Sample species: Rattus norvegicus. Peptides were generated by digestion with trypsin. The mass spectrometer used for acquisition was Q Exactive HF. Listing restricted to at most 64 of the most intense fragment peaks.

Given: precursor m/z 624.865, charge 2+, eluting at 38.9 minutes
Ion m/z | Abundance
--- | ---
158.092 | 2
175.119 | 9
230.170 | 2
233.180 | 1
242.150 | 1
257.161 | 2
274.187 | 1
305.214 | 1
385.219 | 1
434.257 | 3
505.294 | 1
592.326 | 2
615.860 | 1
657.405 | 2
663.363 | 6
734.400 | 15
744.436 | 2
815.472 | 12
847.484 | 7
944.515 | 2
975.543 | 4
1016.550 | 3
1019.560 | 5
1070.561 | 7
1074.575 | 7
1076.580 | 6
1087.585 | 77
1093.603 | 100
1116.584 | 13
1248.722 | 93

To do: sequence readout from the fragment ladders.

The precursor sits at m/z 624.865 with charge 2+, so the neutral mass is 1247.715 Da.

y series, read from the C-terminus, starting from water plus a proton (19.018):
y1 175.119: +156.101 = R
y2 274.187: +99.068 = V
y? 657.405: +383.218 = an unassigned stretch
y? 744.436: +87.031 = S
y? 815.472: +71.036 = A
From the final y ion to the full peptide (MH+): 433.25 = E with the terminal +304.21

b-ion series, N-terminus onward, starting at 1.007 (a proton):
b1 434.257: +433.250 = E with the terminal +304.21
b2 505.294: +71.037 = A
b3 592.326: +87.032 = S
b4 663.363: +71.037 = A
b5 734.400: +71.037 = A
b6 847.484: +113.084 = L/I
b7 975.543: +128.059 = Q
Between the last b ion and the whole peptide (MH+ - H2O): 255.17 = tentatively R + V, order unknown

Matched to (+304.21)-EASAALQVR, 1247.716 Da calc. These steps cannot tell L from I.

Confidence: very high
Peak annotations: 175.119 y1, 274.187 y2, 657.405 y6, 744.436 y7, 815.472 y8, 434.257 b1, 505.294 b2, 592.326 b3, 663.363 b4, 734.400 b5, 847.484 b6, 975.543 b7, 158.092 y1-17, 257.161 y2-17, 385.219 y3-17, 615.860 precursor-18^2, 1248.722 precursor, 305.214 tag ion